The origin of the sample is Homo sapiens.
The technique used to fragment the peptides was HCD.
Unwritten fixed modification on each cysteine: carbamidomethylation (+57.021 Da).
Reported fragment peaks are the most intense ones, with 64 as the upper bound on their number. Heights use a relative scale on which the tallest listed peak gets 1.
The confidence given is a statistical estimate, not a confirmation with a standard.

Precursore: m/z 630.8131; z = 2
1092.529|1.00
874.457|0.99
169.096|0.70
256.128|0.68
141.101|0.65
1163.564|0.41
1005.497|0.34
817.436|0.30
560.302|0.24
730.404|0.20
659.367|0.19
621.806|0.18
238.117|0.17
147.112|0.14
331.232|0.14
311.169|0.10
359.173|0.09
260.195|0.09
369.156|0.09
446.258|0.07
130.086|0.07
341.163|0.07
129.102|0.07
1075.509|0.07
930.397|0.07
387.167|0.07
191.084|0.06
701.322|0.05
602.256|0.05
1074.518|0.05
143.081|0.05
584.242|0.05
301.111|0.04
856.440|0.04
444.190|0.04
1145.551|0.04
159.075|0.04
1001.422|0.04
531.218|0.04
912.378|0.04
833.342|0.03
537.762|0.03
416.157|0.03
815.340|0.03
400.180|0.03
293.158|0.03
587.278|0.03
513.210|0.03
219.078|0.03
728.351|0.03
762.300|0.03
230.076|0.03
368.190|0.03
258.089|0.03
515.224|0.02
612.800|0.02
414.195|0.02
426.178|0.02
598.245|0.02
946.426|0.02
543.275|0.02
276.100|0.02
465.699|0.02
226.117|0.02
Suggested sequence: PASMGSAVNDALK [0.99]
Mass error: -5.0 ppm
Bonds covered: 12 of 12
Source protein: Homeobox protein Meis2 (MEIS2, O14770)
Protein positions: 62-74
Residues whose order the peaks leave open: none
Identified fragments: y11 = 1092.529 | y9 = 874.457 | b2 = 169.096 | b3 = 256.128 | a2 = 141.101 | y12 = 1163.564 | y10 = 1005.497 | y8 = 817.436 | y5 = 560.302 | y7 = 730.404 | y6 = 659.367 | p-H2O++ = 621.806 | b3-H2O = 238.117 | y1 = 147.112 | y3 = 331.232 | a4 = 359.173 | y2 = 260.195 | b4-H2O = 369.156 | y4 = 446.258 | y1-NH3 = 130.086 | y1-H2O = 129.102 | y11-NH3 = 1075.509 | b10 = 930.397 | b4 = 387.167 | int. SM-CO = 191.084 | b8 = 701.322 | b7 = 602.256 | y11-H2O = 1074.518 | b7-H2O = 584.242 | int. NDA = 301.111 | y9-H2O = 856.440 | b5 = 444.190 | y12-H2O = 1145.551 | int. AS = 159.075 | b11 = 1001.422 | b6 = 531.218 | b10-H2O = 912.378 | y11-H2O++ = 537.762 | int. AVND = 400.180 | b6-H2O = 513.210 | int. SM = 219.078 | int. ND = 230.076 | int. SMG-H2O = 258.089 | int. NDAL = 414.195 | b5-H2O = 426.178 | y5-NH3 = 543.275 | int. SMG = 276.100